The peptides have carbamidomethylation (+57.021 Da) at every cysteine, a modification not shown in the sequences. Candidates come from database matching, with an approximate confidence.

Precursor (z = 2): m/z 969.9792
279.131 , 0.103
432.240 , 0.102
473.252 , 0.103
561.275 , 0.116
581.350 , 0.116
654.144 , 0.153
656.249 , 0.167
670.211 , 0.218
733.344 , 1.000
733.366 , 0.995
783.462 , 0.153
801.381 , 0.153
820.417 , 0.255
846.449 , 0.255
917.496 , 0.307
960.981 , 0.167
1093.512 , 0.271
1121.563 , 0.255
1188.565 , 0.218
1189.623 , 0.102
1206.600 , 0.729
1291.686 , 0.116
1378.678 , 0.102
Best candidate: SLSDSASGLGFAIPVNEM[Oxidation]K
Confidence in the match: 90%
Mods: oxidation on M18; Calculated mass: 1937.9404 Da; Matched intensity: 47%; Bonds covered: 5 of 18; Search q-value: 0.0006; Order not fixed by the main ion series: S1-A6, G8-L9, G10-A12, P14-K19
Fragment matches:
y6: 733.344
y7: 846.449
y10: 1121.563
y12: 1291.686
y13: 1378.678
b12: 1093.512
b13: 1206.600
p-H2O++: 960.981

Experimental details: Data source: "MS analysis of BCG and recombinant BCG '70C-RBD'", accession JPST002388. The sample: organism: Mycobacterium bovis BCG; medium: Sauton medium; extract: SDS-PAGE gel band, in-gel trypsin digest. The enzyme used for digestion was trypsin. The spectra were recorded on TripleTOF 5600.